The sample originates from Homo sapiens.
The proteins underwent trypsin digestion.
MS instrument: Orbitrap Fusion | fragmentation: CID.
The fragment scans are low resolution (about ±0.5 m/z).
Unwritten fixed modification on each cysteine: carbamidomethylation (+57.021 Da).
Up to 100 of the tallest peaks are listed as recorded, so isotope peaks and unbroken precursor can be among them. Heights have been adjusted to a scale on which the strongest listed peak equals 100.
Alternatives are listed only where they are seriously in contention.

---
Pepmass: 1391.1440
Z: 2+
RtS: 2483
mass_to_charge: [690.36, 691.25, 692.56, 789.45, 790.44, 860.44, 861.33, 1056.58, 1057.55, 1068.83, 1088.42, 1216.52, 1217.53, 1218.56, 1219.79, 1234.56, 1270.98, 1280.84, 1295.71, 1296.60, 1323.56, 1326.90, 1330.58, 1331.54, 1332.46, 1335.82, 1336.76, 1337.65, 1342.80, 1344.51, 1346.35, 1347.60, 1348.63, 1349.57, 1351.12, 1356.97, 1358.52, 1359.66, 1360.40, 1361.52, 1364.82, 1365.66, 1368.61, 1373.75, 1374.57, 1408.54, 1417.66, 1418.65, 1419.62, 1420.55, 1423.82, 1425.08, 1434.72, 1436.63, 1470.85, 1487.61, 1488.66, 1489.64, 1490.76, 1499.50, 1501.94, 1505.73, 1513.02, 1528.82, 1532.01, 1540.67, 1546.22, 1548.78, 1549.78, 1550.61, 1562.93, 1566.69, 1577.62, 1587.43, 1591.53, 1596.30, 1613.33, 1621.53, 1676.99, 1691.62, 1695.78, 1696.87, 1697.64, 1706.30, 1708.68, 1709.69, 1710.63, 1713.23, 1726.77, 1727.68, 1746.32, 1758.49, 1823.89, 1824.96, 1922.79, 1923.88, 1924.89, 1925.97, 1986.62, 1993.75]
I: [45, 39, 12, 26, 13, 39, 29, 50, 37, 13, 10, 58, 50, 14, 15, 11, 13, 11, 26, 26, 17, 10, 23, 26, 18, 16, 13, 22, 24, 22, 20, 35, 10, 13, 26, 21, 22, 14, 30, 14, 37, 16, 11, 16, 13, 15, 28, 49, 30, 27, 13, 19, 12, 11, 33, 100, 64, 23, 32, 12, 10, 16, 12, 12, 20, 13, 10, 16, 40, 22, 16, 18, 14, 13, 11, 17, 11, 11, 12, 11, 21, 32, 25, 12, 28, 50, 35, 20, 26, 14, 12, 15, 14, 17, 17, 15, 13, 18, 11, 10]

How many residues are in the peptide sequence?
The peptide has 24 residues.

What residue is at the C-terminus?
R, arginine.

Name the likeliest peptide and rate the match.
QIIDEEETQFMSNCPVAVTESTPR
ID confidence: 99%

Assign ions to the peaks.
690.36 [y(6)] | 789.45 [y(7)] | 860.44 [y(8)] | 1056.58 [y(10)] | 1330.58 [y(12)] | 1417.66 [y(13)] | 1548.78 [y(14)] | 1695.78 [y(15)] | 1823.89 [y(16)] | 1924.89 [y(17)] | 1347.60 [b(11)-NH3] | 1708.68 [b(14)-NH3] | 1216.52 [y(11) or b(10)-NH3] | 790.44 [y(7) isotope] | 1057.55 [y(10) isotope] | 1348.63 [b(11)-NH3 isotope] | 1824.96 [y(16) isotope] | 1925.97 [y(17) isotope]